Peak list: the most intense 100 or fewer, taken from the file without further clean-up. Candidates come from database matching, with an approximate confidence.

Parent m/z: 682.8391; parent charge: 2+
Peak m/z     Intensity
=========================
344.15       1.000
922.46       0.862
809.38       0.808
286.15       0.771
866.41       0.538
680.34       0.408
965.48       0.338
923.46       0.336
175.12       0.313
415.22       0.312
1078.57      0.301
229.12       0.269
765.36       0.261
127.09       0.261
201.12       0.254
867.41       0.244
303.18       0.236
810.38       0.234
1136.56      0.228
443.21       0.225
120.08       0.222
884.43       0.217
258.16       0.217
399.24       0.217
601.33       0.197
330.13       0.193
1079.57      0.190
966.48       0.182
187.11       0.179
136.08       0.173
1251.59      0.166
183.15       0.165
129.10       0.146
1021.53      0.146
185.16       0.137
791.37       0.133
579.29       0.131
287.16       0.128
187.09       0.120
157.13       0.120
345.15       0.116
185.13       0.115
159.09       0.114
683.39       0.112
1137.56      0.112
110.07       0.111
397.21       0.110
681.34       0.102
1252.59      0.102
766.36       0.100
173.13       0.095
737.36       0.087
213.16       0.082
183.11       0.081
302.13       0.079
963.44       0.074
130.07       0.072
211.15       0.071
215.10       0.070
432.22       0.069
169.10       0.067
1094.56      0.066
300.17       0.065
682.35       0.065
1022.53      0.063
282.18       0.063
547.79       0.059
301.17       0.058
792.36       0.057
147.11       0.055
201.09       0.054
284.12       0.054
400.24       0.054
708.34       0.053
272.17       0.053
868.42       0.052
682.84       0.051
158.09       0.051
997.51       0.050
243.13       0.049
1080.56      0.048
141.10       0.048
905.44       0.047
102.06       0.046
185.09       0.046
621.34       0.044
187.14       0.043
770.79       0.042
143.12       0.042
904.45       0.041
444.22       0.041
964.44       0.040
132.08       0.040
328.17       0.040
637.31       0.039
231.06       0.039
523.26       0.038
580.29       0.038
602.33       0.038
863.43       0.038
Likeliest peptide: IDDVIETFEQR, 0.99
Modified residues: none
Monoisotopic mass: 1363.6620 Da
Mass error: +1.2 ppm
Cleavages seen: 10 of 10
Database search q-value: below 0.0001
Neutral mass: 1363.664 Da
Residues whose order the peaks leave open: none
Ions assigned:
175.12 y1
303.18 y2
432.22 y3
579.29 y4
680.34 y5
809.38 y6
922.46 y7
1021.53 y8
1136.56 y9
1251.59 y10
229.12 b2
344.15 b3
443.21 b4
158.09 y1-NH3
286.15 y2-NH3
791.37 y6-H2O
904.45 y7-H2O
905.44 y7-NH3
201.12 a2
415.22 a4
682.84 precursor++
185.16 int VI-CO
187.11 int DV-CO
213.16 int VI
215.10 int DV
231.06 int DD
243.13 int IE
330.13 int DDV
102.06 imm. E
120.08 imm. F
287.16 y2-NH3 M+1
345.15 b3 M+1
444.22 b4 M+1
580.29 y4 M+1
681.34 y5 M+1
810.38 y6 M+1
923.46 y7 M+1
1022.53 y8 M+1
1137.56 y9 M+1
1252.59 y10 M+1
Probably co-isolated: ALSPIFFNNAGSK [z=2] - y1 147.11, b2 185.13, y7 737.36, y8 884.43, y9 997.51, y10 1094.56

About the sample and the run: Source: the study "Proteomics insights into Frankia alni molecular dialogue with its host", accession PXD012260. Sample from Frankia alni ACN14a. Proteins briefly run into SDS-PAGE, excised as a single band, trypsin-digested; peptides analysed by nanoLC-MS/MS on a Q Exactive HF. Experimental condition: strain: ACN14a. Proteins were digested with trypsin.